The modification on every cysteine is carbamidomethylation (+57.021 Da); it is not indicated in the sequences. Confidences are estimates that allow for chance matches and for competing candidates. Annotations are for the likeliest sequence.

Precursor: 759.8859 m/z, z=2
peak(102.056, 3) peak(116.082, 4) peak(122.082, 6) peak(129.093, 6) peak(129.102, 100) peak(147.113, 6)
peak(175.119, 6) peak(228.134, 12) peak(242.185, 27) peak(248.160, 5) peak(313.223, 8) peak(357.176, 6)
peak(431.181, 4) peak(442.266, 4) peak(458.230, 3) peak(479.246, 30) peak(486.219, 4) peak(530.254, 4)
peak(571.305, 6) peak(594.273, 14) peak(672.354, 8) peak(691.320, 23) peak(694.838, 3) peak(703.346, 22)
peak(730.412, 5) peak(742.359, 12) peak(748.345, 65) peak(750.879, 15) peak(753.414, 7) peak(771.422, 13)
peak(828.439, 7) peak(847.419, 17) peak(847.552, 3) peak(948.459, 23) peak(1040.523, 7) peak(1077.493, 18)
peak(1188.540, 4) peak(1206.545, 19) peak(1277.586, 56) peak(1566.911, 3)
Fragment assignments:
y1 +K 147.11
y2 +T 248.16
y5 +GSS 479.25
y6 +N(+0.98) 594.27
y7 +P 691.32
y8 +G 748.35
y9 +V 847.42
y10 +T 948.46
y11 +E 1077.49
y12 +E 1206.55
y13 +A 1277.59
y14^2+ +K 703.35
b2 +LK 242.19
b3 +A 313.22
b4 +E 442.27
b5 +E 571.31
b6 +T 672.35
b7 +V 771.42
b8 +G 828.44
b10 +PN(+0.98) 1040.52
y1-H2O 129.10
y11-H2O^2+ 530.25
y12-H2O 1188.54
y14-NH3^2+ 694.84
b7-H2O 753.41
parent-H2O^2+ 750.88
E immonium 102.06
Peptide: LKAEETVGPN(+0.98)GSSTK [0.99]
Formula: C63H107N17O26; Calculated monoisotopic mass: 1517.7573 Da; Explained intensity: 87%; Bonds covered: 12 of 14; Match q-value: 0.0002; Source protein: Glycosyltransferase (AXG93_2145s1990, A0A176VYL1); Protein positions: 465-479

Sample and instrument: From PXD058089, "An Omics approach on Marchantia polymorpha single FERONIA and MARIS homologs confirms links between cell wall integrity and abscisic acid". The specimen is from Marchantia polymorpha. Sample details: run type: fraction series; material: thallus with rhizoids; pooled conditions: Tak-1, Tak-2, Mpfer-1, Mpmri-1; extract: strong cation exchange fractionation; fraction: SCX fraction 6. The protease here was trypsin. These are HCD spectra acquired on Q Exactive Plus.